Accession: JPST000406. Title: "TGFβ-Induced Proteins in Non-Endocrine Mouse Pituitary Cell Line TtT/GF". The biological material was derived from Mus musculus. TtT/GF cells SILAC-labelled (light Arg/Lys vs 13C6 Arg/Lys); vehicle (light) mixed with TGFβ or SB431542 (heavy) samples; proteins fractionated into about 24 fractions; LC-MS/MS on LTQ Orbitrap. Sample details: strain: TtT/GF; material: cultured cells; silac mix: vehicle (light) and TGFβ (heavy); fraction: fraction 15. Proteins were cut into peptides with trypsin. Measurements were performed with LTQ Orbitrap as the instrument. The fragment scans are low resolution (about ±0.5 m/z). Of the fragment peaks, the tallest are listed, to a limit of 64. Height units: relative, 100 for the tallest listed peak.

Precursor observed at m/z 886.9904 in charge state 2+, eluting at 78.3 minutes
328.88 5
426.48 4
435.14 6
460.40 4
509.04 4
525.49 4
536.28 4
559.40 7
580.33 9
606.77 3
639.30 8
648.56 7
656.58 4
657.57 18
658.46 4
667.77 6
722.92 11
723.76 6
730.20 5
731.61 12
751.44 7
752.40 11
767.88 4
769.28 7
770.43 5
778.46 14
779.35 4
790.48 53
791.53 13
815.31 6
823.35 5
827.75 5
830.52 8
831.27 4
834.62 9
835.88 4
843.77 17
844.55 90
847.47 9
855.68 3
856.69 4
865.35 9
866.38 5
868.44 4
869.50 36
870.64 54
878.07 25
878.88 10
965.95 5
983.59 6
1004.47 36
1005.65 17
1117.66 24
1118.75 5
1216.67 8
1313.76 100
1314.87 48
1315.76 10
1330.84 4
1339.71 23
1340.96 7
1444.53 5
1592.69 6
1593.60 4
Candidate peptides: {"ISQMPVILTPLHFDR(+6)": "99%"}
Modified residues: a heavy SILAC label on R15
Formula: C75[13C]6H131N21O21S
Explained intensity: 51%
Bonds covered: 9 of 14
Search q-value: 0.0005
Species: Mus musculus
Measured neutral mass: 1771.966 Da
What each peak is:
328.88 5 ?
426.48 4 ?
435.14 6 ?
460.40 4 ?
509.04 4 ?
525.49 4 ?
536.28 4 ?
559.40 7 y9^2
580.33 9 y4
606.77 3 ?
639.30 8 b6-17
648.56 7 ?
656.58 4 ?
657.57 18 y11^2
658.46 4 ?
667.77 6 ?
722.92 11 y12^2
723.76 6 ?
730.20 5 ?
731.61 12 ?
751.44 7 b7-18
752.40 11 b7-17
767.88 4 ?
769.28 7 b7
770.43 5 ?
778.46 14 ?
779.35 4 ?
790.48 53 y6
791.53 13 y6 iso1
815.31 6 ?
823.35 5 ?
827.75 5 ?
830.52 8 y14^2
831.27 4 ?
834.62 9 ?
835.88 4 ?
843.77 17 ?
844.55 90 ?
847.47 9 ?
855.68 3 ?
856.69 4 ?
865.35 9 b8-17
866.38 5 b8-17 iso1
868.44 4 ?
869.50 36 ?
870.64 54 ?
878.07 25 prec-18^2
878.88 10 ?
965.95 5 ?
983.59 6 b9
1004.47 36 y8
1005.65 17 y8 iso1
1117.66 24 y9
1118.75 5 y9 iso1
1216.67 8 y10
1313.76 100 y11
1314.87 48 y11 iso1
1315.76 10 ?
1330.84 4 b12
1339.71 23 ?
1340.96 7 ?
1444.53 5 ?
1592.69 6 ?
1593.60 4 ?